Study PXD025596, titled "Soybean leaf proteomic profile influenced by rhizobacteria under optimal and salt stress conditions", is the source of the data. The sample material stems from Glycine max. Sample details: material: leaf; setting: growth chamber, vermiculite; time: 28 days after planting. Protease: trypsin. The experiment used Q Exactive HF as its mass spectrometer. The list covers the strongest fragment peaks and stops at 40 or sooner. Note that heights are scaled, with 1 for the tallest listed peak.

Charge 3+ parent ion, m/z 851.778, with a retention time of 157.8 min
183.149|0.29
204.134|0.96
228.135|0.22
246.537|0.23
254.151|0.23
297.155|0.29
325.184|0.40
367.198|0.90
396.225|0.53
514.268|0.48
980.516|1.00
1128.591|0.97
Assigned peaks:
204.134  y2
367.198  y3
514.268  y4
1128.591  y10
297.155  b3
396.225  b4
980.516  b9
228.135  int(QV)
325.184  int(PQV)
Peptide call: APQVPITC(cam)IMGTGVGTLETLFYGK, 0.90
Molecular formula: C115H185N27O34S2; Calculated mass: 2552.3019 Da; From protein: Lecithin-cholesterol acyltransferase-like 1 (LOC100804027, I1K884); Protein positions: 338-361; Taxon: Glycine max